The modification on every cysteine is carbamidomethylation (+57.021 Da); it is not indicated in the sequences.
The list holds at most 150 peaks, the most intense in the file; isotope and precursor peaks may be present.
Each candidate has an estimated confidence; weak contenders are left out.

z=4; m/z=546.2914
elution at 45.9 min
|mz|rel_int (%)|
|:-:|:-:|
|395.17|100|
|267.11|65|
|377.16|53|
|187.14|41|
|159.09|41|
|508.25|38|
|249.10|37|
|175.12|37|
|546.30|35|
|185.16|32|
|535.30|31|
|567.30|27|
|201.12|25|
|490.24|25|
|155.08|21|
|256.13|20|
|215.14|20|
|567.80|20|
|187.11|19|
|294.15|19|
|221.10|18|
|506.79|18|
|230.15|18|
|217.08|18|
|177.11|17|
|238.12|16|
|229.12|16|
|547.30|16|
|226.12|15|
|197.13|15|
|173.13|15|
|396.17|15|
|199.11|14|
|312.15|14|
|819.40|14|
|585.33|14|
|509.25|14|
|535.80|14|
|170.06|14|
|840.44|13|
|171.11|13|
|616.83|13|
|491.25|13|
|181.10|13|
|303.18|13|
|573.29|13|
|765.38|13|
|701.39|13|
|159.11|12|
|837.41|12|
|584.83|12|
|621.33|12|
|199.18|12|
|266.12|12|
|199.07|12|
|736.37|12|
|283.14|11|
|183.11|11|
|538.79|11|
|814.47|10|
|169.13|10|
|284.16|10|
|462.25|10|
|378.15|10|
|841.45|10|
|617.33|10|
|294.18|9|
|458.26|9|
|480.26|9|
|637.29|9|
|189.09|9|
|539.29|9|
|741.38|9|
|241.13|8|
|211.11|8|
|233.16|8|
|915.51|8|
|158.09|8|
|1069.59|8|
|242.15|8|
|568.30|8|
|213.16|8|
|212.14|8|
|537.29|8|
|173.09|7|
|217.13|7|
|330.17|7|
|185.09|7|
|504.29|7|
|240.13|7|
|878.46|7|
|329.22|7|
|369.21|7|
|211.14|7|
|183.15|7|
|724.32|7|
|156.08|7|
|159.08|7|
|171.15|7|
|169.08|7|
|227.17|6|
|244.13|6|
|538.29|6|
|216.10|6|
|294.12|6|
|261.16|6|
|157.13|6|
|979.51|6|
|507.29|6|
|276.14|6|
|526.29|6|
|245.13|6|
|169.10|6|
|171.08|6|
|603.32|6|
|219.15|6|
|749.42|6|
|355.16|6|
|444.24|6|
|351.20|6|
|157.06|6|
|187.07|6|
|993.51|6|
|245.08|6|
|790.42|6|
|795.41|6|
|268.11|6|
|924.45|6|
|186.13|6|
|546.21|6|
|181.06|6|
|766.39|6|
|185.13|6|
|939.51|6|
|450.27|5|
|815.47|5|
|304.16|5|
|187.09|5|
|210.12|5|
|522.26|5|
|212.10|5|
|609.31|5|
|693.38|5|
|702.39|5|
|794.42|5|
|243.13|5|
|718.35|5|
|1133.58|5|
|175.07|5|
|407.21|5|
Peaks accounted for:
* 294.15 = y2
* 522.26 = y4
* 637.29 = y5
* 765.38 = y6
* 878.46 = y7
* 979.51 = y8
* 538.79 = y9 2+
* 1133.58 = y10
* 567.30 = y10 2+
* 616.83 = y11 2+
* 267.11 = b2
* 395.17 = b3
* 508.25 = b4
* 621.33 = b5
* 736.37 = b6
* 837.41 = b7
* 230.15 = y2-CH4SO
* 276.14 = y2-H2O
* 329.22 = y3-CH4SO
* 458.26 = y4-CH4SO
* 573.29 = y5-CH4SO
* 814.47 = y7-CH4SO
* 915.51 = y8-CH4SO
* 506.79 = y9-CH4SO 2+
* 1069.59 = y10-CH4SO
* 535.30 = y10-CH4SO 2+
* 584.83 = y11-CH4SO 2+
* 249.10 = b2-H2O
* 377.16 = b3-H2O
* 490.24 = b4-H2O
* 603.32 = b5-H2O
* 718.35 = b6-H2O
* 819.40 = b7-H2O
* 480.26 = a4
* 238.12 = GPT-H2O internal
* 256.13 = GPT internal
* 312.15 = IDT-H2O internal
* 330.17 = IDT internal
* 369.21 = GPTL internal
* 268.11 = b2 13C
* 396.17 = b3 13C
* 491.25 = b4-H2O 13C
* 507.29 = y9-CH4SO 2+ 13C
* 509.25 = b4 13C
* 535.80 = y10-CH4SO 2+ 13C
* 539.29 = y9 2+ 13C
* 567.80 = y10 2+ 13C
* 568.30 = y10 2+ 13C2
* 585.33 = y11-CH4SO 2+ 13C
* 617.33 = y11 2+ 13C
* 766.39 = y6 13C
* 815.47 = y7-CH4SO 13C
Match: EHQIIDTLVGPTLKDEVM[+15.9949]K
Reliability: 0.99
PTMs: oxidation on M18 | Chemical formula: C95H160N24O32S | Monoisotopic mass: 2181.1351 Da | Precursor error: +0.6 ppm | Intensity explained: 45% | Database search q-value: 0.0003 | Precursor neutral mass: 2181.136 Da | Residues whose order the peaks leave open: E1-H2, E16-V17, M18-K19

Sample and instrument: Enzyme: trypsin. Fragmentation type: HCD.